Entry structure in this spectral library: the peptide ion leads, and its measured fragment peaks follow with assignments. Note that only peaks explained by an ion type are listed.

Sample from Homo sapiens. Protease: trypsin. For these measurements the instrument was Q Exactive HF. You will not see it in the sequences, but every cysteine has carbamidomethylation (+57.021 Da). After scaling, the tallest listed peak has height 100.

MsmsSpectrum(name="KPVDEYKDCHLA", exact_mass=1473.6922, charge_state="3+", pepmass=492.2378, mz_values=[102.055, 110.071, 133.043, 136.076, 203.139, 226.156, 312.155, 340.197, 411.182, 413.122, 440.248, 441.194, 453.712, 500.226, 518.236, 526.206, 552.269, 569.290, 615.258, 628.272, 636.787, 673.807, 732.352, 743.349, 906.414, 1150.477], intensity_values=[26, 83, 28, 100, 33, 28, 35, 17, 17, 22, 19, 31, 16, 25, 34, 18, 15, 23, 41, 28, 16, 35, 19, 25, 17, 36], ion=["E immonium", "H immonium", "C(cam) immonium", "Y immonium", "y2", "b2", "int. PVD", "y3", "int. CHL", "int. DCH", "b4", "int. PVDE", "y7 2+", "y4", "y8 2+", "int. DCHL", "b5-NH3", "b5", "y5", "b10-NH3 2+", "b10 2+", "y11 2+", "b6", "y6", "y7", "y9"])
Confidence: 0.99